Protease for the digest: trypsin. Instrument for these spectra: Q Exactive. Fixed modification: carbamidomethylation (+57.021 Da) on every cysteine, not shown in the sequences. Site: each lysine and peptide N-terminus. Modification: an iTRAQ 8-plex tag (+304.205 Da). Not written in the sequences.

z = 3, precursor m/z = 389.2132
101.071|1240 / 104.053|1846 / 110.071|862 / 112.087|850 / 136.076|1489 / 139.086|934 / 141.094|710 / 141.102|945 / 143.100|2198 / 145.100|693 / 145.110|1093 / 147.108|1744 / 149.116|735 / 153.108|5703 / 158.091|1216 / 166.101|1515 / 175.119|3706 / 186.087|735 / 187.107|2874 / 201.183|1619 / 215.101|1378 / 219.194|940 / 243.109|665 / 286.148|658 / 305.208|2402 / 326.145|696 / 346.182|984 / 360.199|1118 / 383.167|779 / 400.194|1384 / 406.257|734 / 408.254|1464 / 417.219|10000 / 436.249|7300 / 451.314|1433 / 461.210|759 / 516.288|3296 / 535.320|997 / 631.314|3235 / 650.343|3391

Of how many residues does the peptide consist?
8 residues long.

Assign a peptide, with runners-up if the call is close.
MVDVGGQR
Conf.: confident

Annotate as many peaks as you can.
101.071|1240 [Q immonium] / 104.053|1846 [M immonium] / 110.071|862 [?] / 112.087|850 [R-NH3 immonium] / 136.076|1489 [?] / 139.086|934 [?] / 141.094|710 [?] / 141.102|945 [?] / 143.100|2198 [?] / 145.100|693 [?] / 145.110|1093 [?] / 147.108|1744 [?] / 149.116|735 [?] / 153.108|5703 [?] / 158.091|1216 [y1-NH3] / 166.101|1515 [?] / 175.119|3706 [y1] / 186.087|735 [int(GQ)] / 187.107|2874 [int(VD-CO)] / 201.183|1619 [?] / 215.101|1378 [int(VD)] / 219.194|940 [?] / 243.109|665 [int(GGQ)] / 286.148|658 [y2-NH3] / 305.208|2402 [?] / 326.145|696 [?] / 346.182|984 [?] / 360.199|1118 [y3] / 383.167|779 [?] / 400.194|1384 [y4-NH3] / 406.257|734 [?] / 408.254|1464 [a1] / 417.219|10000 [y4] / 436.249|7300 [b1] / 451.314|1433 [?] / 461.210|759 [?] / 516.288|3296 [y5] / 535.320|997 [b2] / 631.314|3235 [y6] / 650.343|3391 [b3]

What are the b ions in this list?
b1, b2 and b3.